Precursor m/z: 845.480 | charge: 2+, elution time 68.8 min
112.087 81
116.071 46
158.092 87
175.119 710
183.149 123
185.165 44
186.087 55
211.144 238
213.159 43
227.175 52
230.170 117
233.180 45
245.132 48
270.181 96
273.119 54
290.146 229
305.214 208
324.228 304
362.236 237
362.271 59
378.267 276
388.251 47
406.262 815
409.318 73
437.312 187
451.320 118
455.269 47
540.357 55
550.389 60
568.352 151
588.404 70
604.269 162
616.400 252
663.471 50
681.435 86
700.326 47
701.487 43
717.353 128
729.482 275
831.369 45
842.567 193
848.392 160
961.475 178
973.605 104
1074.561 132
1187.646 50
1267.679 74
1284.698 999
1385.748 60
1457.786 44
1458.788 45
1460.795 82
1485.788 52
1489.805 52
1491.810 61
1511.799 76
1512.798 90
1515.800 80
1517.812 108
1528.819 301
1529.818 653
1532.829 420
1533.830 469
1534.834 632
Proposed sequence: (+304.21)-TPLLLMLGQEDR
ID confidence: 0.99
PTMs: a TMTpro tag on the N-terminus
Explained intensity: 60%
Bonds covered: 9 of 11
Taxon: Homo sapiens
Assignments: [(1284.698, "y11"), (406.262, "b1"), (175.119, "y1"), (324.228, "int(PLL)"), (378.267, "a1"), (729.482, "b4"), (616.400, "b3"), (211.144, "int(PL)"), (290.146, "y2"), (305.214, "cleaved tag"), (842.567, "b5"), (437.312, "int(PLLL)"), (961.475, "y8"), (604.269, "y5"), (848.392, "y7"), (568.352, "int(PLLLM)"), (1074.561, "y9"), (717.353, "y6"), (183.149, "int(PL-28)"), (973.605, "b6"), (158.092, "y1-17"), (681.435, "int(PLLLML)"), (112.087, "immonium R-17"), (1267.679, "y11-17"), (588.404, "a3"), (186.087, "int(GQ)"), (273.119, "y2-17"), (227.175, "int(LL)"), (1187.646, "y10"), (245.132, "int(LM)"), (700.326, "y6-17"), (831.369, "y7-17"), (701.487, "a4")]

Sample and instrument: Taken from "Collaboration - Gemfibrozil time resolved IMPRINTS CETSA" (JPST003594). The sample is from Homo sapiens. Experimental condition: strain: PC3; fraction: 18. Digest: trypsin. The measurements used Q Exactive as the mass spectrometer and HCD for fragmentation.